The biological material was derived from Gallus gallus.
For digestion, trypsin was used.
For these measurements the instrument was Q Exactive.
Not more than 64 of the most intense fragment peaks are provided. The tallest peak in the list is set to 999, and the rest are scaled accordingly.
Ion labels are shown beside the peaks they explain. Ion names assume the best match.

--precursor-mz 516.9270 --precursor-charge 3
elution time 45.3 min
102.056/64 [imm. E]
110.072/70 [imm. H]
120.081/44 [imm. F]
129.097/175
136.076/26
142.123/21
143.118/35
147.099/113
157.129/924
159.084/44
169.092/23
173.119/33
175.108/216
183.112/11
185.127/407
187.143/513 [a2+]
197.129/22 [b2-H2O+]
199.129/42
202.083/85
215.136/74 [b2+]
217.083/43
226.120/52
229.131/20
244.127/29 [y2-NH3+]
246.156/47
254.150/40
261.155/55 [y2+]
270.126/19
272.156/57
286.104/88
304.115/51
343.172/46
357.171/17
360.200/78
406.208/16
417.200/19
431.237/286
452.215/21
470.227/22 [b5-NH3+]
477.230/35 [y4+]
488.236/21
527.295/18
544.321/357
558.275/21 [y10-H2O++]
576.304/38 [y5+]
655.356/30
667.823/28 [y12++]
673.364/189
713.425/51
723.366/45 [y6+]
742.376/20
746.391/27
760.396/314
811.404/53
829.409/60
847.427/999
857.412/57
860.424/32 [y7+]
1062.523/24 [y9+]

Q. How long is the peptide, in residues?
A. The peptide has 14 residues.

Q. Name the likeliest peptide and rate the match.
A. TLSNATTHFVSENK - 0.99
Probably co-isolated: ALSSELANAR/2 at m/z 516.28, with b2+ = 185.127; y2+ = 246.156; y3+ = 360.200; y4+ = 431.237; b5+ = 488.236; y5+ = 544.321; y6+ = 673.364; y7+ = 760.396; y8+ = 847.427